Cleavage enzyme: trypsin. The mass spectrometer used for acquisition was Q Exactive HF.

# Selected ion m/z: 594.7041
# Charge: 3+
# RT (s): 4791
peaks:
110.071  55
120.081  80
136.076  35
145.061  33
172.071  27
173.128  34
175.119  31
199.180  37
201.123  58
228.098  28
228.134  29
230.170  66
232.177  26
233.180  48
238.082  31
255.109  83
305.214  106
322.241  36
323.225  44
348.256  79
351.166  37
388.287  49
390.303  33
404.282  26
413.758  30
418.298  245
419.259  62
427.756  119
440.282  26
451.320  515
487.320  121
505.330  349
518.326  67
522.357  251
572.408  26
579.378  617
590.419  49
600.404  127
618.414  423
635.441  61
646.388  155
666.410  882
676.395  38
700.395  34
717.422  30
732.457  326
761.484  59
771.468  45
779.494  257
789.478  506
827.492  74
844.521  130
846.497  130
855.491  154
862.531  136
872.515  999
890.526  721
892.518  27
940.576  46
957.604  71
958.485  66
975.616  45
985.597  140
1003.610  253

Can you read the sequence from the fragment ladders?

Precursor m/z 594.7041 at 3+ works out to 1781.090 Da neutral mass.

The y series is read from the C-terminus and starts from water plus a proton (19.018):
y1 451.320: +432.302 = K(+304.21)
y2 522.357: +71.037 = A
y3 579.378: +57.021 = G
y4 666.410: +87.032 = S
y5 779.494: +113.084 = L/I
Step from the last y ion to MH+: 1002.60 = a gap, not read here

b series, N-terminal residue first, counted from a proton (1.007):
b1 418.298: +417.291 = L/I with the terminal +304.21
b2 505.330: +87.032 = S
b3 618.414: +113.084 = L/I
b4 732.457: +114.043 = N
b5 789.478: +57.021 = G
b6 890.526: +101.048 = T
b7 1003.610: +113.084 = L/I

Peptide match [+304.2071]-LSLNGTLLSGAK[+304.2071]; calc. mass 1781.091 Da. These steps cannot tell L from I.

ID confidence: 99%
Interpreted peaks: b_6-H2O = 872.515, y_4 = 666.410, b_6 = 890.526, y_3 = 579.378, y_1 = 451.320, b_5 = 789.478, b_3 = 618.414, b_2 = 505.330, b_4 = 732.457, y_5 = 779.494, b_7 = 1003.610, y_2 = 522.357, b_1 = 418.298, b_7-H2O = 985.597, a_6 = 862.531, b_3-H2O = 600.404, b_2-H2O = 487.320, whole tag = 305.214, y_5-H2O = 761.484, SL internal = 201.123, a_3 = 590.419, y_7-H2O = 975.616, b_5-H2O = 771.468, SL-CO internal = 173.128, a_1 = 390.303, SG internal = 145.061, LN internal = 228.134, NG internal = 172.071